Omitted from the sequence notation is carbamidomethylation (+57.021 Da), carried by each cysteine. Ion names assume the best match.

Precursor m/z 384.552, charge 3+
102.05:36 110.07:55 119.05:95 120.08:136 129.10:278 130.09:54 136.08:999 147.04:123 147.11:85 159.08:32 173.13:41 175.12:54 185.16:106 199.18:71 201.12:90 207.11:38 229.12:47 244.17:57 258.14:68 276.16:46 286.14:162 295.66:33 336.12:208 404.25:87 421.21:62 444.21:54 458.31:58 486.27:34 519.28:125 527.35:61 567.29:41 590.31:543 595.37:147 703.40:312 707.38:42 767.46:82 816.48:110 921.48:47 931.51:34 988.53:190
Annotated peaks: 147.11 [y1], 244.17 [y2], 595.37 [y5], 129.10 [y1-H2O], 130.09 [y1-NH3], 921.48 [y9-H2O], 185.16 [a2], 102.05 [imm(E)], 110.07 [imm(H)]
What it could be: {"LVESAGTHLPK": "high"}
Modifications: none
Calculated mass: 1150.6346 Da
Share of listed intensity explained: 18%
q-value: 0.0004
Precursor neutral mass: 1150.634 Da
Residues the ladder does not order: L1-G6, T7-L9

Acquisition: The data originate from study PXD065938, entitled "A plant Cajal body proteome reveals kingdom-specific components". The sample originates from Nicotiana benthamiana. The proteins underwent trypsin digestion. Where isotope peaks gave a fragment's charge, it was converted to its singly charged m/z.